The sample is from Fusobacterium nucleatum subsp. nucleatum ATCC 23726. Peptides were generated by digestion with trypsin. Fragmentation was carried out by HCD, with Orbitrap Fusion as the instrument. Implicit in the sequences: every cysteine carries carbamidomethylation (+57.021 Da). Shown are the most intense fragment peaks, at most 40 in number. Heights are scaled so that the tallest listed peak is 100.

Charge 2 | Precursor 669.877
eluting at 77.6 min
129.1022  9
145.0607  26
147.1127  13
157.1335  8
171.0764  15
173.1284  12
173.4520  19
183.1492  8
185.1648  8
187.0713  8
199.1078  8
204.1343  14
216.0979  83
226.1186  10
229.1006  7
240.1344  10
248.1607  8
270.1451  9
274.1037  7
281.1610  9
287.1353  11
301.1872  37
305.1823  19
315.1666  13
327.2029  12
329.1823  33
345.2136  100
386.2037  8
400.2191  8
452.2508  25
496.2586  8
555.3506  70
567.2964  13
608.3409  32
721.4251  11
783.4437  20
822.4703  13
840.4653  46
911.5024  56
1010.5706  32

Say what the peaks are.
147.1127 y1 +K, 248.1607 y2 +T, 345.2136 y3 +P, 555.3506 y5 +PL, 783.4437 y7 +PM, 840.4653 y8 +G, 911.5024 y9 +A, 1010.5706 y10 +V, 145.0607 b2 +SG, 216.0979 b3 +A, 329.1823 b4 +I, 129.1022 y1-H2O, 327.2029 y3-H2O, 301.1872 a4, 199.1078 int. PT, 226.1186 int. AGP, 229.1006 int. PM

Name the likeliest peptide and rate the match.
SGAIVAGPMPLPTK [almost certain, 99%]

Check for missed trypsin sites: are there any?
No missed cleavages.

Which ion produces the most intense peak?
m/z 345.2136 is labelled y3, which refers to the last 3 residues (PTK), charge 1+.

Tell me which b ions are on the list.
b2, b3 and b4.

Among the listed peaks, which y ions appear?
y1, y2, y3, y5, y7, y8, y9 and y10.